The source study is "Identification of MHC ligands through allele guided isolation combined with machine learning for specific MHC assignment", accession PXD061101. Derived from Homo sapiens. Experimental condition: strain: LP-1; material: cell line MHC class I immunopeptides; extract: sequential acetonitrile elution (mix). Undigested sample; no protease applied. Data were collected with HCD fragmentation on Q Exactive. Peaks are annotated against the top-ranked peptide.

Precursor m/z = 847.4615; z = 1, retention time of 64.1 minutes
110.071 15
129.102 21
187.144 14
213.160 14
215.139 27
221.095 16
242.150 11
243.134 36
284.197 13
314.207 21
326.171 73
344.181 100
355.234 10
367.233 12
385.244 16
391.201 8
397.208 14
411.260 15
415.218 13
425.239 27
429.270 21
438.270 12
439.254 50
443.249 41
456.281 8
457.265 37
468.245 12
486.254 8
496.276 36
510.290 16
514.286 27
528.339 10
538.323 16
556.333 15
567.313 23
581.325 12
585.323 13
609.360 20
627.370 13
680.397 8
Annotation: y2 +AM at 221.10, y4 +VA at 391.20, b2 +IE at 243.13, b3 +T at 344.18, b4 +I at 457.27, b5 +V at 556.33, b6 +A at 627.37, b4-H2O at 439.25, b5-H2O at 538.32, b6-H2O at 609.36, b7-H2O at 680.40, a2 at 215.14, a4 at 429.27, a5 at 528.34, internal VAA at 242.15, internal IVA at 284.20, internal TIV at 314.21, internal IVAA at 355.23, internal TIVA at 385.24, internal ETIV at 443.25
Best candidate: IETIVAAM
Estimated confidence: 0.99
Theoretical neutral mass: 846.4521 Da
Explained intensity: 56%
Cleavages seen: 5 of 7
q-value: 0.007
Source protein: Guanine nucleotide-binding protein G(s) subunit alpha isoforms short (GNAS, P63092)
Observed mass: 846.454 Da
Order taken from the database: I1-E2, A7-M8